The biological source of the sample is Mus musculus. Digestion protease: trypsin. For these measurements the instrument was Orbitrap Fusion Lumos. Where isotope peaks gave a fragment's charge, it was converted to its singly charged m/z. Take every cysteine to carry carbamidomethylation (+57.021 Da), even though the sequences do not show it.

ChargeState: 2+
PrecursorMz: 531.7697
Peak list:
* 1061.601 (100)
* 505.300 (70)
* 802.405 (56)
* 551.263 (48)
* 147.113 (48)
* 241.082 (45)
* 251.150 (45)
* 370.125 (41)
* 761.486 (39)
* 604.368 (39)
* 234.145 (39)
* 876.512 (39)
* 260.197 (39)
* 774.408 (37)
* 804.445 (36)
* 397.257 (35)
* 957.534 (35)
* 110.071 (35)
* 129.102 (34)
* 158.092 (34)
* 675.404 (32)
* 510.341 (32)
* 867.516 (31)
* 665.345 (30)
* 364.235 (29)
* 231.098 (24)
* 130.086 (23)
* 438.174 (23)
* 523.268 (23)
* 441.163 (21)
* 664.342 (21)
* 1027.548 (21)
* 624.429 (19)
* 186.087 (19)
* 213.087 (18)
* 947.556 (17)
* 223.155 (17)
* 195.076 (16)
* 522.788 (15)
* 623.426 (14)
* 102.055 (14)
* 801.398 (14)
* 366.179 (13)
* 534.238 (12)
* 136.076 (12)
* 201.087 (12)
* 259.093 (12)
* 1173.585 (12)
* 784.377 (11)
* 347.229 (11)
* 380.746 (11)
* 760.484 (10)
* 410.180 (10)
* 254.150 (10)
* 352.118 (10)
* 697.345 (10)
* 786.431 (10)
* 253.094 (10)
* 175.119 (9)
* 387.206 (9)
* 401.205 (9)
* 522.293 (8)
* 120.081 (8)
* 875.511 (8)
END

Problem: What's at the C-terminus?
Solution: K = lysine.

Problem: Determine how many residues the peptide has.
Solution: Residues: 10.

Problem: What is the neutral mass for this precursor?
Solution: 1061.525 Da, calculated as (m/z − 1.00728) × 2.

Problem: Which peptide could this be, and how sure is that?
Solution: EEEAVASISK
Estimated confidence: 99%
Not ruled out: n/a

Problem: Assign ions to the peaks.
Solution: 147.113 [y1], 234.145 [y2], 347.229 [y3], 505.300 [y5], 604.368 [y6], 675.404 [y7], 804.445 [y8], 259.093 [b2], 129.102 [y1-H2O], 130.086 [y1-NH3], 786.431 [y8-H2O], 241.082 [b2-H2O], 370.125 [b3-H2O], 441.163 [b4-H2O], 102.055 [a1], 231.098 [a2]

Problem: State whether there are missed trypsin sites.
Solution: No, none.

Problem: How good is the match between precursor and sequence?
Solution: The mass error is +0.7 ppm, as the calculated m/z is 531.7693.

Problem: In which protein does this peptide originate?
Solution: E3 ubiquitin-protein ligase RBBP6 (Rbbp6, P97868), residues 1654 to 1663.

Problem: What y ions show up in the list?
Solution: y1, y2, y3, y5, y6, y7 and y8.